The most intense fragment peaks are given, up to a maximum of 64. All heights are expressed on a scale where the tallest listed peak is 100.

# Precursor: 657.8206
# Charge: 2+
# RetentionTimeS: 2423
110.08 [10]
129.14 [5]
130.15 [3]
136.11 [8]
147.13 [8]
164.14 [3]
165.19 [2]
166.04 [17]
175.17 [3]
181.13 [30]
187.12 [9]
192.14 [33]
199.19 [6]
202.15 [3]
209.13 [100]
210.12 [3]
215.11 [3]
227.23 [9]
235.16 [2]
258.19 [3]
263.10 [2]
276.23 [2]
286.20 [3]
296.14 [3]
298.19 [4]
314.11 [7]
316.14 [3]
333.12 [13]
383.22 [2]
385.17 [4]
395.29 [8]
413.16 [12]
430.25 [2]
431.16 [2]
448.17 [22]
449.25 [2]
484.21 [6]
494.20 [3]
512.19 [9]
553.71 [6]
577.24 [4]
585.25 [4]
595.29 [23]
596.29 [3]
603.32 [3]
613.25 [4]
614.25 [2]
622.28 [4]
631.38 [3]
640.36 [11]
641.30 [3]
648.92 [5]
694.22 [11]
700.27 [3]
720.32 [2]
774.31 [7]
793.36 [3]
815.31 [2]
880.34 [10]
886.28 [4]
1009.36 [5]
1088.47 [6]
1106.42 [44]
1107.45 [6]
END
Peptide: AHPESVVFN[Deamidated]GEK (high, 99%)
Formula: C58H87N15O20
Calculated mass: 1313.6252 Da
Precursor error: +1.1 ppm
Backbone bonds with an ion: 11 of 11
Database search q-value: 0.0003
Organism: Salmonella phage
Precursor neutral mass: 1313.627 Da
Residues whose order the peaks leave open: none
Identified fragments:
- 147.13: y(1)
- 276.23: y(2)
- 333.12: y(3)
- 448.17: y(4)
- 595.29: y(5)
- 694.22: y(6)
- 793.36: y(7)
- 880.34: y(8)
- 1009.36: y(9)
- 1106.42: y(10)
- 622.28: y(11)(2+)
- 209.13: b(2)
- 720.32: b(7)
- 129.14: y(1)-18
- 258.19: y(2)-18
- 316.14: y(3)-17
- 430.25: y(4)-18
- 577.24: y(5)-18
- 1088.47: y(10)-18
- 603.32: b(6)-18
- 181.13: a(2)
- 494.20: a(5)
- 110.08: H immonium
- 449.25: y(4) isotope
- 596.29: y(5) isotope
- 1107.45: y(10) isotope

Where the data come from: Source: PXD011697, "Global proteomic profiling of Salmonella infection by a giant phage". In terms of species, the sample is from Salmonella phage SPN3US. Conditions of this sample: material: cells; medium: M9CA medium with glucose. Proteins were proteolysed with trypsin. Instrument = Orbitrap Fusion Lumos. MS2 resolution: low (0.5 m/z tolerance).